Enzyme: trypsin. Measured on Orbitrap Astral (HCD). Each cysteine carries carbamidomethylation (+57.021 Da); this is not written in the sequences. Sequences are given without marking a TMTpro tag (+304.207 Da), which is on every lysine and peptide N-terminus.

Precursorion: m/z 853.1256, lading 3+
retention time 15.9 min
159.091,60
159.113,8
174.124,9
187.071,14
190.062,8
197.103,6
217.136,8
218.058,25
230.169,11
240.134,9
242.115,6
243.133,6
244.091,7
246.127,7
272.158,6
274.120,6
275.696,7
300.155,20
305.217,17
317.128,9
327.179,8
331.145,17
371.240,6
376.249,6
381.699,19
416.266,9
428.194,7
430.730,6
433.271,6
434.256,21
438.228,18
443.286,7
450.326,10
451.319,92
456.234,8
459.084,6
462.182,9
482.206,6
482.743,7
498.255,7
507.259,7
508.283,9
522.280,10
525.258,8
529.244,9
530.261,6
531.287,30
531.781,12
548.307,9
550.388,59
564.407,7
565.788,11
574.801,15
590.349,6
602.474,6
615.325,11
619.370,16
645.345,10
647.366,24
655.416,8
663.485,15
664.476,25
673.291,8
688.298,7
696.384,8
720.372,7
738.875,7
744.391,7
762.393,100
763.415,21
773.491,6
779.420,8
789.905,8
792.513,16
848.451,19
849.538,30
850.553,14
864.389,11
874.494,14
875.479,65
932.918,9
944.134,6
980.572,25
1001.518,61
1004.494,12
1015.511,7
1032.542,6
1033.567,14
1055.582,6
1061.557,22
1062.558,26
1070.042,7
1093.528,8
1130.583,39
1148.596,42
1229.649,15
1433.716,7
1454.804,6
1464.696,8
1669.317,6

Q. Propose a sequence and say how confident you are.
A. ENVDIWSVGCIMGELVK (high)

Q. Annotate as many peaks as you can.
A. 451.32 (y1) | 550.39 (y2) | 275.70 (y2 2+) | 792.51 (y4) | 849.54 (y5) | 980.57 (y6) | 1062.56 (y16 2+) | 434.26 (b1) | 647.37 (b3) | 762.39 (b4) | 875.48 (b5) | 1061.56 (b6) | 1148.60 (b7) | 1464.70 (b10) | 416.27 (y5-H2O 2+) | 696.38 (y10-H2O 2+) | 744.39 (b4-H2O) | 1130.58 (b7-H2O) | 1229.65 (b8-H2O) | 619.37 (a3) | 1033.57 (a6) | 187.07 (internal-GE) | 190.06 (internal-GC-CO) | 218.06 (internal-GC) | 243.13 (internal-EL) | 274.12 (internal-WS) | 300.16 (internal-GEL) | 317.13 (internal-VGC) | 331.15 (internal-GCI) | 462.18 (internal-GCIM) | 159.09 (imm(W)) | 305.22 (whole tag)

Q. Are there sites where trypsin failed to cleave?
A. None were missed.

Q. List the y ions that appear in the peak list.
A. y1, y2, y4, y5, y6 and y16.